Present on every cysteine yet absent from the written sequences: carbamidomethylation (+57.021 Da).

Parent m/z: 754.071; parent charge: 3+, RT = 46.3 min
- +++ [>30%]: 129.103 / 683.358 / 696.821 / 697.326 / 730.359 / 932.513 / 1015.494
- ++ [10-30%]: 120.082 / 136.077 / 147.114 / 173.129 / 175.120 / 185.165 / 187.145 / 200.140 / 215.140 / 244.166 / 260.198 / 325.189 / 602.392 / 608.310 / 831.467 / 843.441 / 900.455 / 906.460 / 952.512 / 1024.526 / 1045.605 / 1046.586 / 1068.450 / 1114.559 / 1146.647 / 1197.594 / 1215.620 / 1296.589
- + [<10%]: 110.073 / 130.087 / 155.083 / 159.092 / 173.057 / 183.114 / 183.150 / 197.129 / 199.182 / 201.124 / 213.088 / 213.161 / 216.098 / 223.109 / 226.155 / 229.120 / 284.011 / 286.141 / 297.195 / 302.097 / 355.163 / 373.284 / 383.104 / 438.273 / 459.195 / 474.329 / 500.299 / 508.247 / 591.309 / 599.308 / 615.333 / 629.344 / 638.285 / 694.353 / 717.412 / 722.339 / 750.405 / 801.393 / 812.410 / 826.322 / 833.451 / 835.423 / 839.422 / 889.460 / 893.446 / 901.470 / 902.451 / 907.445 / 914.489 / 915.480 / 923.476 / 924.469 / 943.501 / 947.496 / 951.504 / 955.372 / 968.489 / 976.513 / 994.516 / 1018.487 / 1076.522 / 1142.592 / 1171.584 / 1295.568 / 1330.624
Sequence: KMIQDGK[Acetyl]GDVTITNDGATILK
ID confidence: 70%
Lower-ranked matches: K[Acetyl]MIQDGKGDVTITNDGATILK [15%]; [Acetyl]-KMIQDGKGDVTITNDGATILK [10%]
The fragments leave the site open.
From protein: T-complex protein 1 subunit delta (CCT4, P50991)
Organism: Homo sapiens
Identified fragments, taking the likeliest candidate:
129.10 → y1-H2O
130.09 → y1-NH3
147.11 → y1
173.06 → int(DG)
173.13 → int(VT-CO)
183.11 → int(VT-H2O)
187.15 → y3 2+
197.13 → int(TI-H2O)
201.12 → int(VT)
215.14 → int(TI)
216.10 → int(TN)
260.20 → y2
373.28 → y3
474.33 → y4
508.25 → b9 2+
599.31 → b11-H2O 2+
602.39 → y6
608.31 → b11 2+
717.41 → y7
831.47 → y8
843.44 → b7
900.46 → b8
914.49 → y9-H2O
915.48 → y9-NH3
932.51 → y9
1015.49 → b9
1045.61 → y10
1114.56 → b10
1146.65 → y11
1197.59 → b11-H2O
1215.62 → b11

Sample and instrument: The sample was sourced from Homo sapiens. Frag. method: HCD.